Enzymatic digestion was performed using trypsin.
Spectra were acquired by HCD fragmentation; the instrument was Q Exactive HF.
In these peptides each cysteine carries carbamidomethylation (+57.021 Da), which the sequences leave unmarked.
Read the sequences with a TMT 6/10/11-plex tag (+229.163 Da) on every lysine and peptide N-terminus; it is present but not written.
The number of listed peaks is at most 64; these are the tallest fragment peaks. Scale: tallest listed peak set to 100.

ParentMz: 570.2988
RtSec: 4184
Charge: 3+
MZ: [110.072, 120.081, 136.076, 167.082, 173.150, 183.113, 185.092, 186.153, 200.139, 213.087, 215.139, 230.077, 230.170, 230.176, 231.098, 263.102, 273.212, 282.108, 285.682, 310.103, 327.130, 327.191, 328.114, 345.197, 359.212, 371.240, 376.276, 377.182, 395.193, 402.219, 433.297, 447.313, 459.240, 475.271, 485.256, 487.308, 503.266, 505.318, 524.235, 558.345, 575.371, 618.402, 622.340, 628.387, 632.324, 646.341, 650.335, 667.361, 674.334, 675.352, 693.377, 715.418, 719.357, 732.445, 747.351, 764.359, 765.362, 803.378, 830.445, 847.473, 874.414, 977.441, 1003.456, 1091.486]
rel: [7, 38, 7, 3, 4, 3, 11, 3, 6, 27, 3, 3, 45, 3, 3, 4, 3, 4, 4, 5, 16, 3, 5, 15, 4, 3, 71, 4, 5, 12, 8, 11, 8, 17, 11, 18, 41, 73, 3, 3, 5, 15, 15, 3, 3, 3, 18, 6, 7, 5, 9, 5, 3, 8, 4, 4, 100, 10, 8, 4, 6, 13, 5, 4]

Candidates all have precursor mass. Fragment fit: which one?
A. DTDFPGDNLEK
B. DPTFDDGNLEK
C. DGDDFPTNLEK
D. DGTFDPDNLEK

D fits best. How many b and y ions does each candidate match? 9 for A, 7 for B, 8 for C and 12 for D.

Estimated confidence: very high
Fragment annotation:
765.362 b(5)
505.318 y(2)
376.276 y(1)
230.170 cleaved tag
503.266 b(3)
120.081 immonium F
213.087 int(DP)
650.335 b(4)
487.308 y(2)-18
475.271 a(3)
327.130 int(PDN)
622.340 a(4)
618.402 y(3)
345.197 b(1)
977.441 b(7)
402.219 b(2)
485.256 b(3)-18
185.092 int(DP-28)
830.445 y(5)-17
732.445 y(4)
674.334 y(10)-17^2
715.418 y(4)-17
328.114 int(DPD)
1091.486 b(8)
847.473 y(5)
263.102 int(FD)
747.351 b(5)-18
632.324 b(4)-18
230.077 int(DN)